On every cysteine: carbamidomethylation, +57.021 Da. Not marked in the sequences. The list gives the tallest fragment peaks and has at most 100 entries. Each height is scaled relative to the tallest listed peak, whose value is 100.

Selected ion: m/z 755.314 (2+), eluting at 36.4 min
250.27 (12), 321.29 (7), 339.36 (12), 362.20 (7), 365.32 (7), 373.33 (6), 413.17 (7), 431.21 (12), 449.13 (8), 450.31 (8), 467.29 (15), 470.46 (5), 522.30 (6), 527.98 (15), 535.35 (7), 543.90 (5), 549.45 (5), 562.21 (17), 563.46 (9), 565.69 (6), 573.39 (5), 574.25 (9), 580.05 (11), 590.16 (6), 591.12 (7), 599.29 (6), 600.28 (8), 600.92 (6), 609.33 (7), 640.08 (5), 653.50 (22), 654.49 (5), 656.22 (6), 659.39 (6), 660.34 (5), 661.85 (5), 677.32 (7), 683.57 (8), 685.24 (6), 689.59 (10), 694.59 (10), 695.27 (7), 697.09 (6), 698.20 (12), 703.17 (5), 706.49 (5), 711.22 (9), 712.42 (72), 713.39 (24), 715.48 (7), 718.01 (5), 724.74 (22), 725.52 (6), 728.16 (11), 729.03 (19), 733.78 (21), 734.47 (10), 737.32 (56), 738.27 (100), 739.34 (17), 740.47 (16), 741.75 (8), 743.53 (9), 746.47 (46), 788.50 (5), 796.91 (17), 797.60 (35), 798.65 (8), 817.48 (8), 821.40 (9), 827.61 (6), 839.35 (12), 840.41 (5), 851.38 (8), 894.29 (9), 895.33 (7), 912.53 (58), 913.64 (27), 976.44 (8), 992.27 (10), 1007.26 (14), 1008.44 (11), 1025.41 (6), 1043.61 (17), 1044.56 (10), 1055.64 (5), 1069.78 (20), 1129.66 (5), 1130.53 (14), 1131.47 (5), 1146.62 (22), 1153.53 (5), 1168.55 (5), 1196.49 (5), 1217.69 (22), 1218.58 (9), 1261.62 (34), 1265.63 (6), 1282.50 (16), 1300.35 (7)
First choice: EYSSMDGSWQEGK(+6.02)
Confidence: very high
Mods: a heavy SILAC label on K13 | Elemental formula: C57[13C]6H90N16O25S | Calculated mass: 1508.6185 Da | Explained intensity: 29% | Bond coverage: 8 of 12 | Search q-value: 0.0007 | Protein match: Sphingosine-1-phosphate lyase 1 (Sgpl1, Q8R0X7) | Location: 132-144 | Order not shown by the fragments: E1-Y2, W9-Q10, E11-K13
Identified fragments: 321.29 = y(3)-H2O, 339.36 = y(3), 362.20 = b(3)-H2O, 467.29 = b(4), 653.50 = y(5), 654.49 = y(5) M+1, 695.27 = b(6)-H2O, 740.47 = y(6), 746.47 = precursor-H2O++, 797.60 = y(7), 798.65 = y(7) M+1, 839.35 = b(8)-H2O, 840.41 = b(8)-H2O M+1, 912.53 = y(8), 913.64 = y(8) M+1, 1025.41 = b(9)-H2O, 1043.61 = y(9), 1044.56 = y(9) M+1, 1130.53 = y(10), 1131.47 = y(10) M+1, 1153.53 = b(10)-H2O, 1217.69 = y(11), 1218.58 = y(11) M+1

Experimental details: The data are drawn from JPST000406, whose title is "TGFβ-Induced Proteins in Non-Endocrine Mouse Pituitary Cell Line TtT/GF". Taxonomy: Mus musculus. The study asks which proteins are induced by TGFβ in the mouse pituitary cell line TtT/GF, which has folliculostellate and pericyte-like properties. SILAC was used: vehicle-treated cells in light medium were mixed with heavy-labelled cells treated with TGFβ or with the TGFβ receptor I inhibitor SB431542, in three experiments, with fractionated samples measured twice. Experimental condition: strain: TtT/GF; material: cultured cells; silac mix: vehicle (light) and TGFβ (heavy); fraction: fraction 2. Proteolysis was carried out with trypsin. Acquisition was done on LTQ Orbitrap. The fragment scans are low resolution (about ±0.5 m/z).